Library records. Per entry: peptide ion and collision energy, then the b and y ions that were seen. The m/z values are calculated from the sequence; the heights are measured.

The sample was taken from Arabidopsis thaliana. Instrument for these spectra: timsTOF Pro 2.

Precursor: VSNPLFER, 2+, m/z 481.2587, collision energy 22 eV
451.2299 : 999 <y3> / 564.3140 : 447 <y4> / 661.3668 : 845 <y5>
775.4097 : 428 <y6> / 862.4418 : 502 <y7>

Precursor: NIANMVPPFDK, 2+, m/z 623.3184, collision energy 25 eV
299.1714 : 999 <b3> / 506.2609 : 639 <y4> / 544.2548 : 293 <b5>
603.3137 : 999 <y5> / 643.3232 : 811 <b6> / 702.3821 : 811 <y6>
833.4226 : 714 <y7> / 947.4655 : 518 <y8> / 1018.5026 : 729 <y9>

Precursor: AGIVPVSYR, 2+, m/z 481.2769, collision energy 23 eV
242.1499 : 350 <b3> / 341.2183 : 318 <b4> / 524.2827 : 518 <y4>
621.3355 : 999 <y5> / 720.4039 : 622 <y6> / 833.4880 : 409 <y7>

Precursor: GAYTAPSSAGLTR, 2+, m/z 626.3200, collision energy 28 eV
292.1292 : 887 <b3> / 389.2507 : 856 <y3> / 393.1768 : 999 <b4>
446.2722 : 757 <y4> / 517.3093 : 664 <y5> / 561.2667 : 502 <b6>
691.3734 : 496 <y7> / 788.4261 : 894 <y8> / 806.3679 : 397 <b9>
859.4632 : 968 <y9> / 960.5109 : 906 <y10>

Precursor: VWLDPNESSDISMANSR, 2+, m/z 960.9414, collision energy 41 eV
286.1550 : 612 <b2> / 399.2391 : 187 <b3> / 447.2310 : 864 <y4>
514.2660 : 580 <b4> / 578.2715 : 193 <y5> / 611.3188 : 58 <b5>
665.3035 : 367 <y6> / 725.3617 : 632 <b6> / 778.3876 : 612 <y7>
854.4043 : 877 <b7> / 893.4146 : 593 <y8> / 980.4466 : 696 <y9>
1067.4786 : 374 <y10> / 1143.4952 : 999 <b10> / 1196.5212 : 142 <y11>
1310.5641 : 574 <y12> / 1407.6168 : 580 <y13> / 1522.6438 : 316 <y14>
1545.6890 : 522 <b14> / 1635.7279 : 58 <y15>

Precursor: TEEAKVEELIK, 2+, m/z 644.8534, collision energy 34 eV
231.0975 : 959 <b2> / 360.1401 : 864 <b3> / 431.1772 : 648 <b4>
631.3661 : 513 <y5> / 730.4345 : 763 <y6> / 858.5295 : 635 <y7>
916.4258 : 344 <b8> / 929.5666 : 513 <y8> / 1029.5099 : 999 <b9>
1058.6093 : 209 <y9> / 1187.6519 : 891 <y10>

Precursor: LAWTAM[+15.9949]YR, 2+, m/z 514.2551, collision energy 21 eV
338.1823 : 565 <y2> / 485.2177 : 349 <y3> / 556.2548 : 108 <y4>
657.3025 : 999 <y5> / 843.3818 : 867 <y6> / 914.4189 : 85 <y7>

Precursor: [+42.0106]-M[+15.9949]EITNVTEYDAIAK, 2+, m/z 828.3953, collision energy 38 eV
319.0958 : 999 <b2> / 402.2711 : 771 <y4> / 432.1799 : 889 <b3>
517.2980 : 322 <y5> / 533.2276 : 330 <b4> / 647.2705 : 417 <b5>
680.3614 : 637 <y6> / 746.3389 : 566 <b6> / 809.4039 : 322 <y7>
847.3866 : 370 <b7> / 910.4517 : 653 <y8> / 1009.5201 : 598 <y9>
1123.5630 : 543 <y10> / 1224.6107 : 315 <y11> / 1337.6947 : 527 <y12>
1466.7373 : 590 <y13>